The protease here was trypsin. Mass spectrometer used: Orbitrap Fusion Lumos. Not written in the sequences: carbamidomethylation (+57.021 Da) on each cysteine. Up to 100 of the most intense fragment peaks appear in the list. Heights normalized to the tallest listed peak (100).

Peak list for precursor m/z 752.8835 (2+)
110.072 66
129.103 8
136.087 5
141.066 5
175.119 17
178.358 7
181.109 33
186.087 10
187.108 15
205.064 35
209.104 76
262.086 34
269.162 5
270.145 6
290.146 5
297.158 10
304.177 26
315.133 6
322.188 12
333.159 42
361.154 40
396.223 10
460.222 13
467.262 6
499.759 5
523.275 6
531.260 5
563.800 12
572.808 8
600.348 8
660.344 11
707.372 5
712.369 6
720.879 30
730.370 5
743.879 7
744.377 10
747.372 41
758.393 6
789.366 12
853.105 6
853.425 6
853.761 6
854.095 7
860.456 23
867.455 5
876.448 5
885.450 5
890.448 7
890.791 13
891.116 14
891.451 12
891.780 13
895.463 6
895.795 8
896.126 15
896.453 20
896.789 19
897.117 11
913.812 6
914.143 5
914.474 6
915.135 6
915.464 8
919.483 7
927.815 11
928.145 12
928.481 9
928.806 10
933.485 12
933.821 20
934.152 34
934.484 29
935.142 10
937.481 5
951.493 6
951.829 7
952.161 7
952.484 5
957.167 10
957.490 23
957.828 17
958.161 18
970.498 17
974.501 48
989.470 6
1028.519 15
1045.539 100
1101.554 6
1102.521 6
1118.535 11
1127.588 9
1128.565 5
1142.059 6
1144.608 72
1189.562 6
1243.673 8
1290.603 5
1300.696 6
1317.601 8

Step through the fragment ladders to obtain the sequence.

Neutral mass 1503.752 Da (precursor m/z 752.8835, 2+).

y ladder, starting at 19.018 for water plus a proton, read from the C-terminus:
y1 175.119: +156.101 = R
y2 290.146: +115.027 = D
y? 660.344: +370.198 = residues left unassigned
y? 747.372: +87.028 = S
y? 860.456: +113.084 = L/I
y? 974.501: +114.045 = N
y? 1045.539: +71.038 = A
y? 1144.608: +99.069 = V
y? 1243.673: +99.065 = V
y? 1300.696: +57.023 = G
From the last y ion up to MH+: 204.06 = a gap that fits G + M(+15.99) (order open)

For the b series, read from the N-terminus and start from a proton (1.007):
b2 205.064: +204.057 = a gap that fits G + M(+15.99) (order open)
b3 262.086: +57.022 = G
b4 361.154: +99.068 = V
b5 460.222: +99.068 = V
b6 531.260: +71.038 = A
b8 758.393: +227.133 = a gap that fits A + R, or L/I + N, or Q + V (order open)

Together the steps give [gap 204.057]GVVANLS[gap 370.198]DR, with each open stretch written as its mass. Each L may be isoleucine.

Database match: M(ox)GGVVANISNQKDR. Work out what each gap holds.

M(ox)G weighs 204.057, for the gap of 204.057.
NQK weighs 370.196, for the gap of 370.198.
Calculated mass 1503.746 Da; observed 1503.752 Da.

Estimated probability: 99%
Fragment ions: 175.12 is y1, 290.15 is y2, 660.34 is y5, 747.37 is y6, 860.46 is y7, 974.50 is y8, 1045.54 is y9, 523.28 is y9(2+), 1144.61 is y10, 572.81 is y10(2+), 1243.67 is y11, 1300.70 is y12, 205.06 is b2, 262.09 is b3, 361.15 is b4, 460.22 is b5, 531.26 is b6, 758.39 is b8, 1028.52 is y9-NH3, 1127.59 is y10-NH3, 563.80 is y10-H2O(2+), 141.07 is b2-CH4SO, 297.16 is b4-CH4SO, 396.22 is b5-CH4SO, 467.26 is b6-CH4SO, 895.46 is b10-CH4SO, 333.16 is a4, 720.88 is precursor-CH4SO(2+), 743.88 is precursor-H2O(2+), 744.38 is precursor-H2O(2+) isotope